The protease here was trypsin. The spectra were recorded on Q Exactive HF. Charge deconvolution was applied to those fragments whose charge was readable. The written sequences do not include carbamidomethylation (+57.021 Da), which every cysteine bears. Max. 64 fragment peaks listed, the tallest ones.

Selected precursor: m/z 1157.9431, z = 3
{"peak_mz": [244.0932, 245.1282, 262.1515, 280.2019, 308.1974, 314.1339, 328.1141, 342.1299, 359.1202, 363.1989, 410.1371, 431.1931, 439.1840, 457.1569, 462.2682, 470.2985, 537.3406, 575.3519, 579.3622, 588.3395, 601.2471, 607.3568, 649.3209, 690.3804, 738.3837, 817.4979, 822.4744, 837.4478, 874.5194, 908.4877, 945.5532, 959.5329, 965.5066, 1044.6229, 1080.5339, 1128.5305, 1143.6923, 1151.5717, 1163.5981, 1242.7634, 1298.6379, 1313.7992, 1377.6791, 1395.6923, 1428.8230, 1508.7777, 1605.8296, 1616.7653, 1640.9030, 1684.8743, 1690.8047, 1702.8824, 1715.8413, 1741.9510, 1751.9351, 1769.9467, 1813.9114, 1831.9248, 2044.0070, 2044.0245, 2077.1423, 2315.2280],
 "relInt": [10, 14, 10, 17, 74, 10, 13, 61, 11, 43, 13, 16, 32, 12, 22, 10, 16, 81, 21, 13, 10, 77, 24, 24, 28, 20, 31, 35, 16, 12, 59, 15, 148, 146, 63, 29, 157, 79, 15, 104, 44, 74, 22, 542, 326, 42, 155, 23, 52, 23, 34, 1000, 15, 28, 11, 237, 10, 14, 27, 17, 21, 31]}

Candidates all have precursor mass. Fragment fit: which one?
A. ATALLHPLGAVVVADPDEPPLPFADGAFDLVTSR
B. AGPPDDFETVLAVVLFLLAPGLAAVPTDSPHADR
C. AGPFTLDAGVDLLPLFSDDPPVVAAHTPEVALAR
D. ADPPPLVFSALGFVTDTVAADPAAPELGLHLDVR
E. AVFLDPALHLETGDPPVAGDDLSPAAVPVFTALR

A
Ion types: b and y; matched: 30 for A, 0 for B, 1 for C, 2 for D and 2 for E.

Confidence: secure
Ion assignments:
mz,ion
262.15,y2
363.20,y3
462.27,y4
575.35,y5
690.38,y6
837.45,y7
908.49,y8
965.51,y9
1080.53,y10
1151.57,y11
1298.64,y12
1395.69,y13
1508.78,y14
1605.83,y15
1702.88,y16
1831.92,y17
2044.01,y19
470.30,b5
607.36,b6
817.50,b8
874.52,b9
945.55,b10
1044.62,b11
1143.69,b12
1242.76,b13
1313.80,b14
1428.82,b15
1640.90,b17
1769.95,b18
2077.14,b21
245.13,y2-NH3
1377.68,y13-H2O
1684.87,y16-H2O
1813.91,y17-H2O
1751.94,b18-H2O
579.36,a6
1741.95,a18
244.09,int. ADG
308.20,int. PPL
328.11,int. DPD
342.13,int. PDE
431.19,int. PFAD
439.18,int. PDEP
457.16,int. DPDE
537.34,int. PLGAVV
649.32,int. PDEPPL